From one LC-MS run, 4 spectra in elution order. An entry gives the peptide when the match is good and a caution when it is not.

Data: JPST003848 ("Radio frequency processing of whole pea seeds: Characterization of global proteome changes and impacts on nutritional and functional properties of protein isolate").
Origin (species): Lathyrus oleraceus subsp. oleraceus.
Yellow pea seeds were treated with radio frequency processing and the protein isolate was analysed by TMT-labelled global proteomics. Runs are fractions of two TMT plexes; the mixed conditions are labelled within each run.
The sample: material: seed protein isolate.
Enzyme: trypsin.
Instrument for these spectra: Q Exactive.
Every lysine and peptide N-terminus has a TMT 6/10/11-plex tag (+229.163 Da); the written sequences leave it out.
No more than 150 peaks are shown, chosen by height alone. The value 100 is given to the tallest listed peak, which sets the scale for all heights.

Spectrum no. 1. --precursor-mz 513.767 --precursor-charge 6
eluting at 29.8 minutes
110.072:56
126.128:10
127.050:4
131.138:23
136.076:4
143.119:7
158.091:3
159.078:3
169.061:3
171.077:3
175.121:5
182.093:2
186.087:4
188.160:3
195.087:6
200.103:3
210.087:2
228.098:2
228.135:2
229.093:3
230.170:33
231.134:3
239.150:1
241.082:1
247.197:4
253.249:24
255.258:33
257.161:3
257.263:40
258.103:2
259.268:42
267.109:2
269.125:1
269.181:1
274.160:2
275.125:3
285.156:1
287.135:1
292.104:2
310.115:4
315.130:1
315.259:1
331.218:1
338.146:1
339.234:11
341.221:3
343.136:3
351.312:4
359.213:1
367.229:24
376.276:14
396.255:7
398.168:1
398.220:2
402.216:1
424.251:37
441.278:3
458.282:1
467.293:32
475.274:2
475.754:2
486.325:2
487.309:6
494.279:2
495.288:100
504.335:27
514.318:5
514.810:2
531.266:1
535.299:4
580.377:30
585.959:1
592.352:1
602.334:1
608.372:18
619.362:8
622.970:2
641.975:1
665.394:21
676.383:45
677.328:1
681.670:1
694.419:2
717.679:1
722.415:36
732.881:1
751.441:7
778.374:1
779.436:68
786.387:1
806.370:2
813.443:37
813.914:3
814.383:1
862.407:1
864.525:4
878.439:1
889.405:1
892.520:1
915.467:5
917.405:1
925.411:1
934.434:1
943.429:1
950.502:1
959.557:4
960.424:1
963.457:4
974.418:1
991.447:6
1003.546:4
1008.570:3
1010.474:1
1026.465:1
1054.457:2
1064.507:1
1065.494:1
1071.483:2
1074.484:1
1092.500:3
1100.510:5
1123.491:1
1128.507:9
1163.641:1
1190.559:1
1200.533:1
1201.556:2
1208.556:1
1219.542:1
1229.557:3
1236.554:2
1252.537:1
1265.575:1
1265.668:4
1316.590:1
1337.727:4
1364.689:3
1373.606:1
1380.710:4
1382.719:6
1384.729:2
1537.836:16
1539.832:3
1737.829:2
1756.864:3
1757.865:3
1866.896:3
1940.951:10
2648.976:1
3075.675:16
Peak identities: 376.276 [y1 +K], 504.335 [y2 +Q], 619.362 [y3 +D], 676.383 [y4 +G], 813.443 [y5 +H], 950.502 [y6 +H], 475.754 [y6^2], 1364.689 [y9 +REE], 813.914 [y11^2 +YV], 878.439 [y12^2 +E], 585.959 [y12^3], 1940.951 [y14 +GQ], 367.229 [b1 +H], 424.251 [b2 +G], 495.288 [b3 +A], 608.372 [b4 +I], 665.394 [b5 +G], 722.415 [b6 +G], 779.436 [b7 +G], 892.520 [b8 +I], 475.274 [b9^2 +G], 486.325 [y2-H2O], 487.309 [y2-NH3], 602.334 [y3-NH3], 398.220 [y5-H2O^2], 531.266 [y7-H2O^2], 1866.896 [y13-NH3], 339.234 [a1], 396.255 [a2], 467.293 [a3], 580.377 [a4], 694.419 [a6], 751.441 [a7], 864.525 [a8], 158.091 [GQ-CO internal], 159.078 [TG internal], 186.087 [GQ internal], 195.087 [HG internal], 228.135 [IGG internal], 267.109 [EH internal], 269.125 [TGQ-H2O internal], 275.125 [HH internal], 285.156 [IGGG internal], 287.135 [TGQ internal], 310.115 [HGD internal], 315.130 [GQE internal], 110.072 [imm(H)], 136.076 [imm(Y)], 230.170 [intact tag], 126.128 [reporter ion], 131.138 [reporter ion]
ID: HGAIGGGIGSTGQEYVREEHHGDQK (confidence 99%)
Explained intensity: 65%; Residues whose order the peaks leave open: S10-T11, G12-Q13, Y15-V16, R17-E19

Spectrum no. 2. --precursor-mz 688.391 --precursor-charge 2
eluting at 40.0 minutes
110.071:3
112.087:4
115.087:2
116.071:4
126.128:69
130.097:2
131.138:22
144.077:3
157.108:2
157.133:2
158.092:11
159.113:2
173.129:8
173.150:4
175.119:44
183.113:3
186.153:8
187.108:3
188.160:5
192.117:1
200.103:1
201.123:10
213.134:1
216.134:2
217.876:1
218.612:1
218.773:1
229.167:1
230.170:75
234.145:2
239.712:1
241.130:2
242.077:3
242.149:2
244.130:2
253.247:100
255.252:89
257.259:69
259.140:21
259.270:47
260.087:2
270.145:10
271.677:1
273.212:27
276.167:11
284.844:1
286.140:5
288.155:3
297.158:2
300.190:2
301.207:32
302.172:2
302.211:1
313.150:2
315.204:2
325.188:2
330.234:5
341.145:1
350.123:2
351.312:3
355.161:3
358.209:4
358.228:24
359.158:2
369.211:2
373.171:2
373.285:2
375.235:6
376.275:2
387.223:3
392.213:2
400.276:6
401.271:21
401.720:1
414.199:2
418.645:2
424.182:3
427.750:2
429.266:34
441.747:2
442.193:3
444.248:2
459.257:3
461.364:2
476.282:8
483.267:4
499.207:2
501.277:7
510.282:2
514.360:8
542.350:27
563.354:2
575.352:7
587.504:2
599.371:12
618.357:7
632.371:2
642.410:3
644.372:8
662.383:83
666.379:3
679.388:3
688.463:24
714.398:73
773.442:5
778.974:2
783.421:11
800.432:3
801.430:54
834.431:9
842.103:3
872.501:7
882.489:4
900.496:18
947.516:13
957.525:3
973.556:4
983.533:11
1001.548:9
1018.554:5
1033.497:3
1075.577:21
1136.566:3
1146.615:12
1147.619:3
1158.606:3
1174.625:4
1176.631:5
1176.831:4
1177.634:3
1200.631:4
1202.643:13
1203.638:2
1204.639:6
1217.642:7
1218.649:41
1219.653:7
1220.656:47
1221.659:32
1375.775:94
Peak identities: 175.119 [y1 +R], 276.167 [y2 +T], 375.235 [y3 +V], 476.282 [y4 +T], 575.352 [y5 +V], 662.383 [y6 +S], 834.431 [y8 +GD], 947.516 [y9 +L], 1018.554 [y10 +A], 1075.577 [y11 +G], 301.207 [b1 +A], 358.228 [b2 +G], 429.266 [b3 +A], 542.350 [b4 +L], 599.371 [b5 +G], 714.398 [b6 +D], 801.430 [b7 +S], 900.496 [b8 +V], 1001.548 [b9 +T], 157.108 [y1-H2O], 158.092 [y1-NH3], 259.140 [y2-NH3], 358.209 [y3-NH3], 459.257 [y4-NH3], 644.372 [y6-H2O], 783.421 [b7-H2O], 882.489 [b8-H2O], 983.533 [b9-H2O], 273.212 [a1], 330.234 [a2], 401.271 [a3], 872.501 [a8], 973.556 [a9], 679.388 [parent-H2O^2], 1375.775 [parent], 159.113 [SV-CO internal], 173.129 [VT-CO internal], 183.113 [VT-H2O internal], 187.108 [SV internal], 201.123 [VT internal], 242.077 [GDS-H2O internal], 242.149 [GAL internal], 260.087 [GDS internal], 270.145 [SVT-H2O internal], 286.140 [LGD internal], 288.155 [SVT internal], 300.190 [VTV internal], 302.172 [TVT internal], 359.158 [GDSV internal], 373.171 [LGDS internal], 387.223 [SVTV internal], 112.087 [imm(R-NH3)], 230.170 [intact tag], 126.128 [reporter ion], 131.138 [reporter ion], 302.211 [b1 M+1]
ID: AGALGDSVTVTR (confidence 99%)
Explained intensity: 58%; Residues whose order the peaks leave open: none

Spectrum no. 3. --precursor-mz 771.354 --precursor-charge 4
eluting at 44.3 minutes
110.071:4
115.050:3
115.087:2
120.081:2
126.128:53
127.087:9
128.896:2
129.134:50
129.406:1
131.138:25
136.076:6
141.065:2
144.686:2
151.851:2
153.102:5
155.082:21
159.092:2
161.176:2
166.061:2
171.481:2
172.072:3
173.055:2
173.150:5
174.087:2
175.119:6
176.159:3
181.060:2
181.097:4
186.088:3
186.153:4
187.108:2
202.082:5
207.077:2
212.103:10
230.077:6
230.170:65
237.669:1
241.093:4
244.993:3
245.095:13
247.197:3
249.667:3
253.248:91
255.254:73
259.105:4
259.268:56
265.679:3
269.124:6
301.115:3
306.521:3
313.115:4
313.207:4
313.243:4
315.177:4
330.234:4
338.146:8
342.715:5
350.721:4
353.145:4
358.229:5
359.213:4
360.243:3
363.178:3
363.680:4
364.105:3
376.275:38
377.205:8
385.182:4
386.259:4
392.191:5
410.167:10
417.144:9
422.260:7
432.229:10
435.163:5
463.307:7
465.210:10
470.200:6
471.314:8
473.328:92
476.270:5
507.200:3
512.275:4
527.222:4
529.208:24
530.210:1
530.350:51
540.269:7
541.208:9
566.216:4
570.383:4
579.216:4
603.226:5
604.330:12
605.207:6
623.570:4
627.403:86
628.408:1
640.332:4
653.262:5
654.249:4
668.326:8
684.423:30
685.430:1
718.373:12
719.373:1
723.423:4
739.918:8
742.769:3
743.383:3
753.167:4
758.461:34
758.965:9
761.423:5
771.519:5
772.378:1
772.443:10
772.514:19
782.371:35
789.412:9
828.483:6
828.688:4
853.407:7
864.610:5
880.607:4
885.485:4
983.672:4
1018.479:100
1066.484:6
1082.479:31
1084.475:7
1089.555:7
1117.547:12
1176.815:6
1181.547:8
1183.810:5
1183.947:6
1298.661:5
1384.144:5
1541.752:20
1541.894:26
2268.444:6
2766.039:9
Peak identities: 376.275 [y1 +K], 473.328 [y2 +P], 530.350 [y3 +G], 265.679 [y3^2], 627.403 [y4 +P], 684.423 [y5 +G], 342.715 [y5^2], 828.483 [y7 +GS], 377.205 [b1 +M(ox)], 540.269 [b2 +Y], 668.326 [b3 +Q], 782.371 [b5 +GG], 853.407 [b6 +A], 1082.479 [b9 +GGD], 1181.547 [b10 +V], 476.270 [b2-CH4SO], 604.330 [b3-CH4SO], 718.373 [b5-CH4SO], 789.412 [b6-CH4SO], 1018.479 [b9-CH4SO], 1117.547 [b10-CH4SO], 512.275 [a2], 640.332 [a3], 172.072 [GGG internal], 186.088 [GGA internal], 202.082 [GGS internal], 212.103 [PGG internal], 230.077 [GGD internal], 241.093 [GSN-H2O internal], 259.105 [GSN internal], 269.124 [PGGG internal], 301.115 [AGGD internal], 417.144 [PM(ox)GD internal], 470.200 [PGGGSN internal], 605.207 [PM(ox)GDGM internal], 136.076 [imm(Y)], 230.170 [intact tag], 126.128 [reporter ion], 129.134 [reporter ion], 131.138 [reporter ion], 628.408 [y4 M+1], 685.430 [y5 M+1], 719.373 [b5-CH4SO M+1]
ID: M(ox)YQGGAGGDVPM(ox)GDGMPGGGSNGSGPGPK (confidence 45%); alternatively M(ox)YQGGAGGDVPMGDGM(ox)PGGGSNGSGPGPK (confidence 40%)

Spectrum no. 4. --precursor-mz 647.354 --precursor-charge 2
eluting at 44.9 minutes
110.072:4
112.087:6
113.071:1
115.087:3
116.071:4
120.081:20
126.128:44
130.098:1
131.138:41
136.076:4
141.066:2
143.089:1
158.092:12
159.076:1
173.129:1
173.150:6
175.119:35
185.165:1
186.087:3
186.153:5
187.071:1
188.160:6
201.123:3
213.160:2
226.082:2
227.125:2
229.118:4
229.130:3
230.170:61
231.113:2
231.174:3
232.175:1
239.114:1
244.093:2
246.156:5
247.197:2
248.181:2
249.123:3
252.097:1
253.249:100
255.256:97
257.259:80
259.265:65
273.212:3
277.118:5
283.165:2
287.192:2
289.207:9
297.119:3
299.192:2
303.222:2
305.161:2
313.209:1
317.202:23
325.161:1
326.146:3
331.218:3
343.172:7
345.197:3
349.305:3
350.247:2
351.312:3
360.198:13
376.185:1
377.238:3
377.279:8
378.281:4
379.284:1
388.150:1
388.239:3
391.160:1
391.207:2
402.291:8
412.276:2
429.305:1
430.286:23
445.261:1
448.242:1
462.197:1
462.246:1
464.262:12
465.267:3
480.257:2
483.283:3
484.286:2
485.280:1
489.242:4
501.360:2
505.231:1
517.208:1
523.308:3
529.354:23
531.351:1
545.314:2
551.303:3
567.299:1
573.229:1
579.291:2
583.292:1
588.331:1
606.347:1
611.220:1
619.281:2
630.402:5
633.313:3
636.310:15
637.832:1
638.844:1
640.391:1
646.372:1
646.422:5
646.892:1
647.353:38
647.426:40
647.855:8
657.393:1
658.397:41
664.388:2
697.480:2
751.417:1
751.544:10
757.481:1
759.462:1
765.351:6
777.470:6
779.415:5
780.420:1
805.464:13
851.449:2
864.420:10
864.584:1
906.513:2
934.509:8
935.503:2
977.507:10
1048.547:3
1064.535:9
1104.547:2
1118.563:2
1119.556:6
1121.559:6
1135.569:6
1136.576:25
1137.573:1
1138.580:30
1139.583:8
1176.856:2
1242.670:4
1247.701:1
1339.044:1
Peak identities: 175.119 [y1 +R], 246.156 [y2 +A], 360.198 [y3 +N], 489.242 [y4 +E], 636.310 [y5 +F], 765.351 [y6 +E], 864.420 [y7 +V], 977.507 [y8 +I], 317.202 [b1 +S], 430.286 [b2 +I], 529.354 [b3 +V], 658.397 [b4 +E], 805.464 [b5 +F], 934.509 [b6 +E], 1048.547 [b7 +N], 158.092 [y1-NH3], 229.130 [y2-NH3], 343.172 [y3-NH3], 619.281 [y5-NH3], 412.276 [b2-H2O], 640.391 [b4-H2O], 289.207 [a1], 402.291 [a2], 501.360 [a3], 630.402 [a4], 777.470 [a5], 906.513 [a6], 638.844 [parent-NH3^2], 647.353 [parent^2], 376.185 [VEF internal], 391.160 [FEN internal], 462.197 [FENA internal], 505.231 [VEFE internal], 112.087 [imm(R-NH3)], 120.081 [imm(F)], 230.170 [intact tag], 126.128 [reporter ion], 131.138 [reporter ion], 231.174 [intact tag M+1], 232.175 [intact tag M+2], 647.855 [parent^2 M+1]
ID: SIVEFENAR (confidence 99%)
Explained intensity: 42%; Residues whose order the peaks leave open: none